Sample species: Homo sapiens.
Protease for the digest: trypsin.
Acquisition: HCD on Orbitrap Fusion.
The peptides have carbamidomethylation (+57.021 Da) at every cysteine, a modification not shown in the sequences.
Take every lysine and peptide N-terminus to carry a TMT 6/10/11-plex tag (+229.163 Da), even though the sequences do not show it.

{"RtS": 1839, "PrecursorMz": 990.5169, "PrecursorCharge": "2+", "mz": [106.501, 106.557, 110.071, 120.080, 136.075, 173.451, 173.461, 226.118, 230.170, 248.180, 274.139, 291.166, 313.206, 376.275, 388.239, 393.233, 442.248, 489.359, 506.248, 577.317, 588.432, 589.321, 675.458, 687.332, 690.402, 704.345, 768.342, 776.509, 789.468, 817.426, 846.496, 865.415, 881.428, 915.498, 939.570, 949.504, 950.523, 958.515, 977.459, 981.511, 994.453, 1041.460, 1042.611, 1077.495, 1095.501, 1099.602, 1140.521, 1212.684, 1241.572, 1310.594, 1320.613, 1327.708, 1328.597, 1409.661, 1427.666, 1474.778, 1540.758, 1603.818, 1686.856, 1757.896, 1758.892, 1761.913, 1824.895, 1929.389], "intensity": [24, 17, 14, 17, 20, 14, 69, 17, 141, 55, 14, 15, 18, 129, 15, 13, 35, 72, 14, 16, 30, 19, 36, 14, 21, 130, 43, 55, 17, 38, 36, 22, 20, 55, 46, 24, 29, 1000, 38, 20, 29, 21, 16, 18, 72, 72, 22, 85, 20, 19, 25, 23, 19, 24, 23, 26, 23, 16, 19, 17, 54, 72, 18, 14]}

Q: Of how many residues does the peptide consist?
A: Residue count: 12.

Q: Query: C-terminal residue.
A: Lysine (K).

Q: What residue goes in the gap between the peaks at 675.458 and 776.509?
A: Gap: 101.051 | Match: threonine (T) | Residue mass: 101.048

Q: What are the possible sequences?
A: M[+15.9949]EFDICYTSVLK (confident, 99%)

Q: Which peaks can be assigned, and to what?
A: 958.515 = prec-CH4SO++, 230.170 = intact tag, 704.345 = b_4-CH4SO, 376.275 = y_1, 1212.684 = y_8, 489.359 = y_2, 1099.602 = y_7, 776.509 = y_5, 939.570 = y_6, 768.342 = b_4, 817.426 = b_5-CH4SO, 977.459 = b_6-CH4SO, 675.458 = y_4, 442.248 = b_2-CH4SO, 588.432 = y_3, 1474.778 = y_10, 1327.708 = y_9, 1540.758 = b_11-CH4SO, 1427.666 = b_10-CH4SO, 1140.521 = b_7-CH4SO, 1041.460 = b_6, 136.075 = immonium Y, 981.511 = prec-H2O++, 881.428 = b_5, 1241.572 = b_8-CH4SO, 1328.597 = b_9-CH4SO, 589.321 = b_3-CH4SO, 120.080 = immonium F, 1603.818 = y_11, 506.248 = b_2

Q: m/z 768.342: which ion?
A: Peak m/z 768.342 -> b_4: the first 4 residues (MEFD), charge 1+.

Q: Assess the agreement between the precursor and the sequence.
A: With a calculated m/z of 990.5148, the error comes to +2.2 ppm.

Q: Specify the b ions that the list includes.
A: b2, b4, b5 and b6.

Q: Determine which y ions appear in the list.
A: y1, y2, y3, y4, y5, y6, y7, y8, y9, y10 and y11.